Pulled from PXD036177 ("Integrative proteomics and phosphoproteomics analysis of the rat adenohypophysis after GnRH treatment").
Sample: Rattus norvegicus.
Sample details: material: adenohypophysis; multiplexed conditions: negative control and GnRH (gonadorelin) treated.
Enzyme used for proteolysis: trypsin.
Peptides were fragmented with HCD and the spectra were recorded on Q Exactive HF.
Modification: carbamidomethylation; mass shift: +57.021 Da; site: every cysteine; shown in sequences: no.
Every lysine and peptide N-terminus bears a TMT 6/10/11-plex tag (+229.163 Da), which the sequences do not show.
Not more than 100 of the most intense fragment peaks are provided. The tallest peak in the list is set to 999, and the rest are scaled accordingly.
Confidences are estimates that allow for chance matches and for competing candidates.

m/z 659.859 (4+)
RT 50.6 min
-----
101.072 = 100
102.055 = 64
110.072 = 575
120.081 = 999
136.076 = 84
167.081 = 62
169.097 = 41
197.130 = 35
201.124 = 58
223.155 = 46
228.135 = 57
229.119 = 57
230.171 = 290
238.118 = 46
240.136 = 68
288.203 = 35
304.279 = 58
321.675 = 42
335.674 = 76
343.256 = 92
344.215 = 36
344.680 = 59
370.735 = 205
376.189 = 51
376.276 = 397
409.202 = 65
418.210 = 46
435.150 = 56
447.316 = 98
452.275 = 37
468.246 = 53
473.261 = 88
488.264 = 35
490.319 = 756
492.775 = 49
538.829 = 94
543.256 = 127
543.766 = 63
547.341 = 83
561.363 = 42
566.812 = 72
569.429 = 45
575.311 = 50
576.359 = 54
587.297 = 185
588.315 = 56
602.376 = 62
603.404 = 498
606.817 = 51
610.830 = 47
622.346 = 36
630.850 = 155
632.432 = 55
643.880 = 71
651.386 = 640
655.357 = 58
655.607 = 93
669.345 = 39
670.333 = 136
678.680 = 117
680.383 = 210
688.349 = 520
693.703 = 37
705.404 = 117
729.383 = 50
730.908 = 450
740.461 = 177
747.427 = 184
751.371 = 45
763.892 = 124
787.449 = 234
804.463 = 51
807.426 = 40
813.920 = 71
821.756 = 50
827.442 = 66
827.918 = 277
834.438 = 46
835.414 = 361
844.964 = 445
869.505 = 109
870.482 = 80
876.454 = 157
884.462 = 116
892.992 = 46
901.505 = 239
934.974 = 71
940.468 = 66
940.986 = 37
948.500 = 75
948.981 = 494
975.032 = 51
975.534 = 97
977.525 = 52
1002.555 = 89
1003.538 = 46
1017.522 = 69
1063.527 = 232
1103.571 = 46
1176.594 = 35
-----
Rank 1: NENTFLDLTVQQIEHLNK + a sodium ion in place of a proton (+21.982 Da) (site open)
ID confidence: strong, 90%
Could also be: none
Organism: Rattus norvegicus; Precursor neutral mass: 2635.407 Da
Annotation: Q immonium at 101.072 | E immonium at 102.055 | H immonium at 110.072 | F immonium at 120.081 | internal-TV at 201.124 | internal-VQ at 228.135 | internal-LD at 229.119 | intact tag at 230.171 | b(1)+ at 344.215 | y(4)++ at 370.735 | internal-FLD at 376.189 | y(1)+ at 376.276 | b(2)+ at 473.261 | y(2)+ at 490.319 | y(7)++ at 566.812 | b(3)+ at 587.297 | y(3)+ at 603.404 | y(8)++ at 630.850 | precursor-H2O++++ at 655.357 | precursor-NH3++++ at 655.607 | b(4)-H2O+ at 670.333 | y(9)++ at 680.383 | b(4)+ at 688.349 | y(10)++ at 730.908 | y(4)+ at 740.461 | y(11)++ at 787.449 | a(5)+ at 807.426 | b(5)+ at 835.414 | y(12)++ at 844.964 | y(13)-NH3++ at 892.992 | y(13)++ at 901.505 | b(6)+ at 948.500 | y(14)++ at 975.032 | y(14)++ iso1 at 975.534 | b(15)++ at 1017.522 | b(7)+ at 1063.527